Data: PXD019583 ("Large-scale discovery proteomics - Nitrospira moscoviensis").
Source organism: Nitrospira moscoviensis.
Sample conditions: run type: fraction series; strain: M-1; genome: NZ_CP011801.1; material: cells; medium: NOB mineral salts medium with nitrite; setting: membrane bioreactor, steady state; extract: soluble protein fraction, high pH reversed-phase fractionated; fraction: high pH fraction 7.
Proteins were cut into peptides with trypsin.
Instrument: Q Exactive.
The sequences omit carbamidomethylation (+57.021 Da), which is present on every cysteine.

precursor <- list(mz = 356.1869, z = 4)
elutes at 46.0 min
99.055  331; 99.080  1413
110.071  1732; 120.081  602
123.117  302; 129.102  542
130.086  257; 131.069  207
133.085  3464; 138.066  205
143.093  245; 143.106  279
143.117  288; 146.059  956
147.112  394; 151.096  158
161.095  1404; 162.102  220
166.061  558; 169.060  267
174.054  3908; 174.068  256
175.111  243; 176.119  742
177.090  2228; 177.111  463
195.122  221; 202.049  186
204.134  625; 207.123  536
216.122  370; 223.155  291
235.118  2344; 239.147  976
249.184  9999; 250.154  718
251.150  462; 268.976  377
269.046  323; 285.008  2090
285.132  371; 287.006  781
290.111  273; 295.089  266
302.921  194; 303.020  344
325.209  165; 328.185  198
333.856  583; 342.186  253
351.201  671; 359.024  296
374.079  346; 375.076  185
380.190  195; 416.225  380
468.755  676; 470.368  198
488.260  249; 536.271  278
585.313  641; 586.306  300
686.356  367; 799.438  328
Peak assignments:
- 110.071: H immonium
- 129.102: y1-H2O+
- 130.086: y1-NH3+
- 147.112: y1+
- 223.155: a2+
- 251.150: b2+
- 586.306: y10++
Top hit: HLAISM(ox)PHRSEK (60%) / none of these (40%)
Precursor neutral mass: 1420.718 Da